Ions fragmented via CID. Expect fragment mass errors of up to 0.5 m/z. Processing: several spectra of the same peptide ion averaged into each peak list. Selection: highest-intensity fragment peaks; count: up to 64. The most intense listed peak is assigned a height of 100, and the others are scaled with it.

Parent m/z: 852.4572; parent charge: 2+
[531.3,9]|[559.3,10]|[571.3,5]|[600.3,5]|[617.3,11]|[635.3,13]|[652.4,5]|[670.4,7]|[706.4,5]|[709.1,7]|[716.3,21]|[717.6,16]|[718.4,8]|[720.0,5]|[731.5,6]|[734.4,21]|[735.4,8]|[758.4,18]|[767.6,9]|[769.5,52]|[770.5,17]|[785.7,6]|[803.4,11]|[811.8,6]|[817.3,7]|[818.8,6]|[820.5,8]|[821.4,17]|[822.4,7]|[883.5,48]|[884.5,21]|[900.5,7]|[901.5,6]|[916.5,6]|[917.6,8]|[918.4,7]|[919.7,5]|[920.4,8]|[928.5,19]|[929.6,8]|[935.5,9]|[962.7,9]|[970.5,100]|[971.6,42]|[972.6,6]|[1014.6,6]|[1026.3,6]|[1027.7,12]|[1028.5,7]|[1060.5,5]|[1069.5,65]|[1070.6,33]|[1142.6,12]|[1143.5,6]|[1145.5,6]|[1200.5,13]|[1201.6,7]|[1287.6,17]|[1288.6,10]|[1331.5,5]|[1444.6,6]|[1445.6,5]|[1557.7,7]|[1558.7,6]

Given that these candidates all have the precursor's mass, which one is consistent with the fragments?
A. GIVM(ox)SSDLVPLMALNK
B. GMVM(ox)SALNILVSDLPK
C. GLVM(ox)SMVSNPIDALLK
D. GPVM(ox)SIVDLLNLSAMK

It is C, GLVM(ox)SMVSNPIDALLK.

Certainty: secure
Peak assignments: y(5) 559.3; b(6)-H2O 617.3; b(6) 635.3; a(7) 706.4; b(7)-H2O 716.3; b(7) 734.4; b(7) 13C 735.4; y(14)-H2O++ 758.4; y(14)++ 767.6; y(7) 769.5; y(7) 13C 770.5; b(8)-H2O 803.4; b(8) 821.4; b(8) 13C 822.4; y(8) 883.5; y(8) 13C 884.5; b(9) 935.5; y(9) 970.5; y(9) 13C 971.6; b(10)-H2O 1014.6; y(10) 1069.5; y(10) 13C 1070.6; b(11) 1145.5; y(11) 1200.5; y(11) 13C 1201.6; y(12) 1287.6; y(12) 13C 1288.6; b(13) 1331.5; b(14) 1444.6; b(14) 13C 1445.6; b(15) 1557.7; b(15) 13C 1558.7